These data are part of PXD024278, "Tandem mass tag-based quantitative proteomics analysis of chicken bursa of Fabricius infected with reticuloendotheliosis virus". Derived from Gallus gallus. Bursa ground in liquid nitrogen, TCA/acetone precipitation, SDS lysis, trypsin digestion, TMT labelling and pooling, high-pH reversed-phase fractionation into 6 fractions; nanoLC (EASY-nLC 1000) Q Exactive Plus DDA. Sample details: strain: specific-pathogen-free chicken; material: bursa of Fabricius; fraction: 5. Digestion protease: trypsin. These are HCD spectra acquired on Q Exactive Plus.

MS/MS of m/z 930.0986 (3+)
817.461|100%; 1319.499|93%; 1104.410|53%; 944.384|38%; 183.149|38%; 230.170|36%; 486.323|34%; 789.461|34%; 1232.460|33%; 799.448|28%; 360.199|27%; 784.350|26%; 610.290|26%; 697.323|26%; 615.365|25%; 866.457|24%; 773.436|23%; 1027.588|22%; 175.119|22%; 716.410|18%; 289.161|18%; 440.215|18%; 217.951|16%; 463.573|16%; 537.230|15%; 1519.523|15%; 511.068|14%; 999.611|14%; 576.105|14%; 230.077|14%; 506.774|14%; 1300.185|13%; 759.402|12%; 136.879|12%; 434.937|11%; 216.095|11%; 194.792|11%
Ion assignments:
175.119,y1
216.095,SQ internal
230.077,ND internal
230.170,tag ion
289.161,y2
360.199,y3
440.215,PIND internal
486.323,b2
610.290,y5
615.365,b3
697.323,y6
716.410,b4
784.350,y7
789.461,a5
799.448,b5-H2O
817.461,b5
944.384,y8
1027.588,b7
1104.410,y9
1232.460,y10
1319.499,y11
Peptide: K[TMT6plex]QETTPINDNVSQC[Carbamidomethyl]C[Carbamidomethyl]SSSYANR [near certain]
Modifications: a TMT 6/10/11-plex tag on K1, carbamidomethylation on C14 and carbamidomethylation on C15
Elemental formula: C109[13C]4H183N34[15N]O43S2
Explained intensity: 73%
Bond coverage: 15 of 21
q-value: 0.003
Protein: Albumin (ALB, A0A8V0XJ14)
Protein's organism: Gallus gallus
Order not shown by the fragments: K1-Q2, P6-I7, N8-V11, S18-Y19